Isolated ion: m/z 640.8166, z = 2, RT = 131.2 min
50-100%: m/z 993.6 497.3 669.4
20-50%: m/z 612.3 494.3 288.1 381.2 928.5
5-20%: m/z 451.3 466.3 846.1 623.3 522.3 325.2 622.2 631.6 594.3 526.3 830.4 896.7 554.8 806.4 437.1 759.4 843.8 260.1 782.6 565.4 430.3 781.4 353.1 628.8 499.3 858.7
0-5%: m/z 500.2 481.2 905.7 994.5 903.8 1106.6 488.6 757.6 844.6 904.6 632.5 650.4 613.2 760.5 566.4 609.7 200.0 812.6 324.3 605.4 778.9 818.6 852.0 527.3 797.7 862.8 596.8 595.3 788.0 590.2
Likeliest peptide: [Carbamidomethyl]-DDPNIFAYLR
Confidence: 80%
Next best: D[Carbamidomethyl]DPNIFAYLR (confidence 5%)
These differ only in where the modification sits.
From protein: Trehalose-6-phosphate hydrolase (treA, P39795); Protein positions: 487-496
Assignments (best match):
| m/z | ion |
|---|---|
| 260.1 | a2 |
| 288.1 | b2 |
| 451.3 | y3 |
| 481.2 | b4-H2O |
| 497.3 | y8^2 |
| 499.3 | b4 |
| 522.3 | y4 |
| 554.8 | y9^2 |
| 594.3 | b5-H2O |
| 612.3 | b5 |
| 613.2 | b5 iso1 |
| 631.6 | precursor-H2O^2 |
| 669.4 | y5 |
| 759.4 | b6 |
| 760.5 | b6 iso1 |
| 782.6 | y6 |
| 830.4 | b7 |
| 896.7 | y7 |
| 993.6 | y8 |
| 994.5 | y8 iso1 |
| 1106.6 | b9 |

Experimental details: Origin (species): Bacillus subtilis subsp. subtilis str. 168. The sample: strain: 168 trp+; material: cells; extract: trypsin digest; method: LTQ Orbitrap Elite, CID. Protease for the digest: trypsin. The experiment used CID for fragmentation. Low-resolution MS/MS; allow 0.5 m/z on fragment masses.